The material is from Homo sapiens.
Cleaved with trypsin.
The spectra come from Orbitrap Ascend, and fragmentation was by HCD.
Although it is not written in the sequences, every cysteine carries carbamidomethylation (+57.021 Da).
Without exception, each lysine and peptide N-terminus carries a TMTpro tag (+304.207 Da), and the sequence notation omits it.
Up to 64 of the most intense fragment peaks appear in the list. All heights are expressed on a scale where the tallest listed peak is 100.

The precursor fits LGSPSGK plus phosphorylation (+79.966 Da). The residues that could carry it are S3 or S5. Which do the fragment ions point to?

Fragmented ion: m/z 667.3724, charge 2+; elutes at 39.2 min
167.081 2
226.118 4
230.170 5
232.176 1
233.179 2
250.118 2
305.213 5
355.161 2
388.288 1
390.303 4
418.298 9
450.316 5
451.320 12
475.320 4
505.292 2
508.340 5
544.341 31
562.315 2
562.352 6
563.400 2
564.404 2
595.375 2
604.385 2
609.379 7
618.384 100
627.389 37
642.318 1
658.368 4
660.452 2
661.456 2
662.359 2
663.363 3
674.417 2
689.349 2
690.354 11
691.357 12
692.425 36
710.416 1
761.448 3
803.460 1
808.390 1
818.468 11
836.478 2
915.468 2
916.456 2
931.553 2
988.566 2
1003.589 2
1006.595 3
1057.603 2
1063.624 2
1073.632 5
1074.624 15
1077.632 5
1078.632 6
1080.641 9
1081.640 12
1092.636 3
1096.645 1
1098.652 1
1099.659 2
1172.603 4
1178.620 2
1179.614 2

Ion evidence (y3 at 595.375, b3 at 642.318 and y4 at 692.425) fits S3, not S5. Modified at S3: LGS[+79.9663]PSGK.

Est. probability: 99%
Peaks accounted for: 451.32 y1 +K | 508.34 y2 +G | 595.38 y3 +S | 692.43 y4 +P | 418.30 b1 +L | 475.32 b2 +G | 642.32 b3 +S[+79.9663] | 674.42 y4-18 | 761.45 y5-98 | 818.47 y6-98 | 544.34 b3-98 | 808.39 b5-18 | 390.30 a1 | 618.38 precursor-98(2+) | 658.37 precursor-18(2+) | 305.21 cleaved tag